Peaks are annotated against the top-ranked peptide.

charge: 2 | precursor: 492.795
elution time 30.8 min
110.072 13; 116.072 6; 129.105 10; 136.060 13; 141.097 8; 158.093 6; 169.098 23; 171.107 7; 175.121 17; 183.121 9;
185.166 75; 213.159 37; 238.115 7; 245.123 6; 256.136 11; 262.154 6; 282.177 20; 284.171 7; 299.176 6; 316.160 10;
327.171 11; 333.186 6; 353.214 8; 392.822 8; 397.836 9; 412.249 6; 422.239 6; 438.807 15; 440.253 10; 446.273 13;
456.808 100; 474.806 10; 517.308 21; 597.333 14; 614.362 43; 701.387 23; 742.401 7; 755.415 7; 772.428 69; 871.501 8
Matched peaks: 185.166 = a2; 772.428 = y8; 614.362 = y6; 213.159 = b2; 701.387 = y7; 169.098 = internal PA; 517.308 = y5; 175.121 = y1; 597.333 = y6-NH3; 446.273 = y4; 316.160 = y3-NH3; 440.253 = internal PALAS; 871.501 = y9; 353.214 = b4-H2O; 755.415 = y8-NH3; 333.186 = y3; 262.154 = y2; 299.176 = y6-NH3^2+; 245.123 = y2-NH3; 158.093 = y1-NH3
Likeliest peptide: LVASPALASR [secure]
Modified residues: none; Matched intensity: 59%; Bond coverage: 9 of 9; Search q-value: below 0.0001; Protein match: Phosphoribosylformylglycinamidine synthase subunit PurL (purL, Q8NMI5); Position in protein: 426-435; Neutral mass: 983.575 Da; Order not shown by the fragments: none

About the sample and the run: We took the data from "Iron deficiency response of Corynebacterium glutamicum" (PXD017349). Source species: Corynebacterium glutamicum ATCC 13032. Experimental condition: strain: ATCC 13032; genotype: wild type; material: cells; medium: glucose minimal medium; time: late exponential phase; treatment: regular iron; dose: 36 µM iron. The digest was prepared with trypsin. Recorded on TripleTOF 6600.